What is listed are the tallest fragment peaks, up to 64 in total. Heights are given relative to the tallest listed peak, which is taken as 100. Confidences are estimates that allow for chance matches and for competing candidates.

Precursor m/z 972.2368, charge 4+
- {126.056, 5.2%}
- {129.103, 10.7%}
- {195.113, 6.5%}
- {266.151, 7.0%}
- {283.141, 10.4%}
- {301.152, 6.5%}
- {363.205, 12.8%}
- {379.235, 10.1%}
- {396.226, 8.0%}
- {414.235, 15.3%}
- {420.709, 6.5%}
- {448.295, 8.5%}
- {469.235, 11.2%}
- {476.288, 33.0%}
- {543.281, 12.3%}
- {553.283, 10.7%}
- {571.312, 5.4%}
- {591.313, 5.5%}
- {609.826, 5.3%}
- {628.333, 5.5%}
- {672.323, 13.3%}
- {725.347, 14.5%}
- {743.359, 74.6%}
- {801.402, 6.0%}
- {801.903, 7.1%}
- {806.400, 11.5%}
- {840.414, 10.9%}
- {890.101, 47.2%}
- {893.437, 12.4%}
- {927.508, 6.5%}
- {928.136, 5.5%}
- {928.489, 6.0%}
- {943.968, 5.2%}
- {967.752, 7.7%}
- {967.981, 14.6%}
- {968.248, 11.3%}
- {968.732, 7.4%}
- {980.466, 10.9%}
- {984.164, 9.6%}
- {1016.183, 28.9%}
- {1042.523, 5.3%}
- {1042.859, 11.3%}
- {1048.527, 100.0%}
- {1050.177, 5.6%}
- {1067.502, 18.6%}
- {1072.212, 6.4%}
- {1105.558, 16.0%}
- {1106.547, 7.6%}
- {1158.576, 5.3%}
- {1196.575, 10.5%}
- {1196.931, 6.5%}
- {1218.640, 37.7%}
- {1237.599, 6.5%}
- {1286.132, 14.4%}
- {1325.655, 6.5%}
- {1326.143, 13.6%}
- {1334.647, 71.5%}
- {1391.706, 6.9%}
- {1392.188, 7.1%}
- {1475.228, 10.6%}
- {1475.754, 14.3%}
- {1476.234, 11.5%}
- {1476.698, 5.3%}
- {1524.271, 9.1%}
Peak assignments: y5 (591.313), y8 +GSA (806.400), y9 +S (893.437), y10 +S (980.466), y11 +S (1067.502), y24^2 (1237.599), y25^2 +P (1286.132), y26^2 +P (1334.647), y26^3 (890.101), y29^2 +PAL (1475.228), y30^3 +P (1016.183), y31^3 +P (1048.527), y32^3 +A (1072.212), b3 +N(deam)GK (301.152), b4 +L (414.235), b5 +E (543.281), b6 +E (672.323), b7 +A (743.359), b8 +P (840.414), b8^2 (420.709), b9^2 +P (469.235), b11 +PA (1105.558), b11^2 (553.283), b12 +L (1218.640), b12^2 (609.826), y1-H2O (129.103), y26-H2O^2 (1325.655), y26-NH3^2 (1326.143), b3-H2O (283.141), b4-H2O (396.226), b7-H2O (725.347), parent-NH3^4 (967.981), PP internal (195.113), APP internal (266.151), APPP internal (363.205), PPAL internal (379.235), PPPAL internal (476.288)
Candidate peptides:
1. N(deam)GKLEEAPPPALPPPPRPVADKDTSNESSSGSATQNTK (prob. 0.90)
Mods: deamidation on N1
Chemical formula: C164H265N47O62
From protein: Muscarinic acetylcholine receptor M4 (CHRM4, P08173)
Taxon: Homo sapiens
Precursor neutral mass: 3884.918 Da

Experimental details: Sample origin: Homo sapiens. Protein cleavage by trypsin. Fragmentation technique: HCD.